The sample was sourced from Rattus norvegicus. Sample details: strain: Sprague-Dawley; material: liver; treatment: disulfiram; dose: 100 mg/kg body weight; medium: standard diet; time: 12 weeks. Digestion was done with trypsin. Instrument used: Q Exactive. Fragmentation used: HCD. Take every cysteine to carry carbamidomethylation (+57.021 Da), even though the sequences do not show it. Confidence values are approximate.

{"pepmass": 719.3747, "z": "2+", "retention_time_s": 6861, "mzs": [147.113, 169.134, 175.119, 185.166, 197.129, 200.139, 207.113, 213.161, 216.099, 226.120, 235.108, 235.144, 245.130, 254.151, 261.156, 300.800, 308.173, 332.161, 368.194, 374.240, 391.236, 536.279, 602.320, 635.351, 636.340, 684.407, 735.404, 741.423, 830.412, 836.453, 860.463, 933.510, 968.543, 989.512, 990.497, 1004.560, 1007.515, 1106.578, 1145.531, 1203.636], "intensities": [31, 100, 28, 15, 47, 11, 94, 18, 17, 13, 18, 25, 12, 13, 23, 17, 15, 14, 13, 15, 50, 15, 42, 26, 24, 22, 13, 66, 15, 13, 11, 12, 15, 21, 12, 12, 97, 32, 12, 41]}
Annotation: y1 +K at 147.11 | y2 +N at 261.16 | y3 +L at 374.24 | y5 +FD at 636.34 | y6 +V at 735.40 | y7 +T at 836.45 | y9 +GN at 1007.52 | y10 +V at 1106.58 | y11 +P at 1203.64 | y11(2+) at 602.32 | b2 +SF at 235.11 | b3 +P at 332.16 | y9-H2O at 989.51 | y9-NH3 at 990.50 | a2 at 207.11 | PV-CO internal at 169.13 | PV internal at 197.13 | NT internal at 216.10 | FP internal at 245.13 | PVG internal at 254.15 | PVGN internal at 368.19
Assignment: SFPVGNTVFDLNK [99%]
Modifications: none; Chemical formula: C66H100N16O20; Monoisotopic mass: 1436.7300 Da; Bonds covered: 9 of 12; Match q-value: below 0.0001; Protein match: Apolipoprotein B-100 (Apob, Q7TMA5); Location: 3763-3775; Species: Rattus norvegicus